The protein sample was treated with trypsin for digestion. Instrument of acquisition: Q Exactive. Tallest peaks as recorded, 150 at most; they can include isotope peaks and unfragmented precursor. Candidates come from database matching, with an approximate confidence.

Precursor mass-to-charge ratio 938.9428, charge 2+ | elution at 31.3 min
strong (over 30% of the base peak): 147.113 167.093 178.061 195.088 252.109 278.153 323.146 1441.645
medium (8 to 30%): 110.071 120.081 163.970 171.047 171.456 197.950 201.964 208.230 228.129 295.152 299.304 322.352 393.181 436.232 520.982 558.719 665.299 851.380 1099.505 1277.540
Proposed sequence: GHGAINDLTFTEEVDMK - 0.99
Calculated monoisotopic mass: 1875.8673 Da
Precursor mass error: +2.0 ppm
Intensity explained: 71%
Observed mass: 1875.871 Da
Order not fixed by the main ion series: G1-H2, N6-D7, T9-F10, T11-V14
Fragment matches: imm(H) 110.071 | imm(F) 120.081 | y1 147.113 | a2 167.093 | b2 195.088 | b3 252.109 | y2 278.153 | a4 295.152 | b4 323.146 | y3 393.181 | b5 436.232 | b7 665.299 | y7 851.380 | y9 1099.505 | y12 1441.645